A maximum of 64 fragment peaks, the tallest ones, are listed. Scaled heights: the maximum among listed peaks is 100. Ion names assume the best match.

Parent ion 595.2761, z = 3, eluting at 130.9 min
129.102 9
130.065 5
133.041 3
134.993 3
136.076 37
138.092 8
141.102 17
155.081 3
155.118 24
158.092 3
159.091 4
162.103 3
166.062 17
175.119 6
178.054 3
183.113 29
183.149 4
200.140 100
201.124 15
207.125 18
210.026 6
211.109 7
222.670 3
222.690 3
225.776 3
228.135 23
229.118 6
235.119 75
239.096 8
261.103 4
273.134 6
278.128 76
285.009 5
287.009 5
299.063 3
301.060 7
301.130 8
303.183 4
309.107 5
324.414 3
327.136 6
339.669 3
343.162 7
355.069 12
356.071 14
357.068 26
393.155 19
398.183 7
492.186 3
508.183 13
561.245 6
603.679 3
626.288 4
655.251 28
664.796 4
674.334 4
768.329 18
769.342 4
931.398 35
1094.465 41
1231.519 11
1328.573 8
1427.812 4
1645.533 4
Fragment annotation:
ion	m/z
y(1)	175.12
y(2)	278.13
y(3)	393.16
y(4)	508.18
y(5)	655.25
y(6)	768.33
y(7)	931.40
y(8)	1094.47
y(9)	1231.52
y(10)	1328.57
y(10)²⁺	664.80
b(2)	228.14
b(3)	343.16
y(1)-NH3	158.09
y(2)-NH3	261.10
b(2)-NH3	211.11
a(2)	200.14
internal LD-CO	201.12
internal PH-CO	207.13
internal LD	229.12
internal PH	235.12
internal HY-CO	273.13
internal HY	301.13
internal YY	327.14
internal PHY	398.18
internal PHYY	561.25
internal PHYYL	674.33
immonium Y	136.08
Suggested sequence: NLDIPHYYLFDDCR
P(correct): 99%
Not ruled out: n/a
Modifications: none | Elemental formula: C81H114N20O24S | Calculated mass: 1782.8036 Da | Error: +1.6 ppm | Protein match: Dihydrolipoamide acetyltransferase component of pyruvate dehydrogenase complex (LtaPh_3627200, A0A640KUM4) | Residues: 250-263 | Stretches of unproven order: N1-L2

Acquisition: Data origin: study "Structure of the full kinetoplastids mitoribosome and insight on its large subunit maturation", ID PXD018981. Species listed for the study: Leishmania tarentolae and Trypanosoma cruzi cruzi. Cleavage enzyme: trypsin. The mass spectrometer used for acquisition was Q Exactive.